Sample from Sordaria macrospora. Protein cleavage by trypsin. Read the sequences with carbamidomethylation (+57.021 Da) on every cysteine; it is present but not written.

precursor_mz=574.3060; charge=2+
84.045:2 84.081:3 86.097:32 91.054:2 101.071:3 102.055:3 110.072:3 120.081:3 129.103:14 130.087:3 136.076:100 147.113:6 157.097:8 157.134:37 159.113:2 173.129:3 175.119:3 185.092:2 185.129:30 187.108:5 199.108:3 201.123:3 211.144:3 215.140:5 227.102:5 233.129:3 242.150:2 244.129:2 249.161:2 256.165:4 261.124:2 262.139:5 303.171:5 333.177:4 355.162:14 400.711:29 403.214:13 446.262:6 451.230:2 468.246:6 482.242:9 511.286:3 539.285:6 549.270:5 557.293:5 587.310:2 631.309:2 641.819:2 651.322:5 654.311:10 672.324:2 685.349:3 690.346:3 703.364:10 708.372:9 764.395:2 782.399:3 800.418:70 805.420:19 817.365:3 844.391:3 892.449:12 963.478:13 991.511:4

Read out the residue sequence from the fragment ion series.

Precursor neutral mass is 1146.597 Da (m/z 574.3060, charge state 2+).

y series, C-terminal end first, starting from the mass of water plus a proton (19.018):
y1 147.113: +128.095 = K
y2 262.139: +115.026 = D
y3 333.177: +71.038 = A
y4 446.262: +113.085 = L/I
y6 703.364: +257.102 = a gap that fits A + W, or C(+57.02) + P, or E + Q (order open)
y7 800.418: +97.054 = P
y8 963.478: +163.060 = Y
Last y -> MH+ (whole peptide): 184.13 = a gap that fits A + L/I (order open)

That gives [184.13]YP[257.102]LADK; these steps do not settle the rest. L stands for leucine or isoleucine, which have the same mass.

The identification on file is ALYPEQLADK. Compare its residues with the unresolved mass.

- AL: calculated 184.121, observed 184.13
- EQ: calculated 257.101, observed 257.102
Whole peptide: calculated 1146.592 Da, measured 1146.597.

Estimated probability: 99%
Fragment matches: 84.045 is imm E-H2O, 84.081 is imm K-NH3, 86.097 is imm L/I, 101.071 is imm Q, 102.055 is imm E, 129.103 is y1-H2O, 130.087 is y1-NH3, 136.076 is imm Y, 147.113 is y1, 157.134 is a2, 185.129 is b2, 199.108 is int PE-CO, 227.102 is int PE, 233.129 is int YP-CO, 242.150 is int QL, 244.129 is y2-H2O, 261.124 is int YP, 262.139 is y2, 333.177 is y3, 355.162 is int PEQ, 400.711 is y7 2+, 446.262 is y4, 468.246 is int PEQL, 482.242 is y8 2+, 539.285 is int PEQLA, 557.293 is y5-NH3, 654.311 is int PEQLAD, 685.349 is y6-H2O, 703.364 is y6, 782.399 is y7-H2O, 800.418 is y7, 963.478 is y8